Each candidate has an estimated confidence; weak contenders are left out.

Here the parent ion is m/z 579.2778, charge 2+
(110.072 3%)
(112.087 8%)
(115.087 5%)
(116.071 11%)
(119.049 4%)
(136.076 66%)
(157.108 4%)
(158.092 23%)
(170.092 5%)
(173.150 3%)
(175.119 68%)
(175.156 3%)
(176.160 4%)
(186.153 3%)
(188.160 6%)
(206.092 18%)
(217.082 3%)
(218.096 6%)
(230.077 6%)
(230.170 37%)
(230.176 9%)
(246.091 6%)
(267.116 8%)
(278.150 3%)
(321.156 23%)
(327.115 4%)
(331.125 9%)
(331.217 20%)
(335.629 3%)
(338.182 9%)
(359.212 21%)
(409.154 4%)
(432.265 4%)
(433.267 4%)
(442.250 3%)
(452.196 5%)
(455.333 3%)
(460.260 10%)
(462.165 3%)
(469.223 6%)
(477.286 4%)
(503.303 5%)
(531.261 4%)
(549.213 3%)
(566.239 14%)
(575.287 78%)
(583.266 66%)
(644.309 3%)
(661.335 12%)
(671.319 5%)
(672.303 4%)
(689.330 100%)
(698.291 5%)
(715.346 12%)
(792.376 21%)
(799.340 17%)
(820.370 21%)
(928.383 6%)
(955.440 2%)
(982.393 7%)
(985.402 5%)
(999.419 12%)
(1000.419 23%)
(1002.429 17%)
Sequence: (+229.16)-ETDNMYR
Confidence: 99%
Chemical formula: C45[13C]4H77N12[15N]O17S
Mass error: +2.1 ppm
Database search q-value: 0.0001
Measured neutral mass: 1156.541 Da
Stretches of unproven order: none
Fragment annotation:
| m/z | ion |
|---|---|
| 112.087 | immonium R-NH3 |
| 136.076 | immonium Y |
| 157.108 | y1-H2O |
| 158.092 | y1-NH3 |
| 175.119 | y1 |
| 217.082 | internal-TD |
| 218.096 | internal-NM-CO |
| 230.077 | internal-DN |
| 230.170 | cleaved tag |
| 246.091 | internal-NM |
| 321.156 | y2-NH3 |
| 331.125 | internal-TDN |
| 331.217 | a1 |
| 338.182 | y2 |
| 359.212 | b1 |
| 409.154 | internal-NMY |
| 432.265 | a2 |
| 442.250 | b2-H2O |
| 452.196 | y3-NH3 |
| 460.260 | b2 |
| 462.165 | internal-TDNM |
| 469.223 | y3 |
| 566.239 | y4-NH3 |
| 575.287 | b3 |
| 583.266 | y4 |
| 661.335 | a4 |
| 671.319 | b4-H2O |
| 672.303 | b4-NH3 |
| 689.330 | b4 |
| 698.291 | y5 |
| 792.376 | a5 |
| 799.340 | y6 |
| 820.370 | b5 |

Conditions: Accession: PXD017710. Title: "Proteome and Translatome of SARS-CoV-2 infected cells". Taxon: Homo sapiens. Conditions of this sample: run type: fraction series; material: cells; fraction: 1. Digest: trypsin. Which instrument and fragmentation? Q Exactive HF and HCD.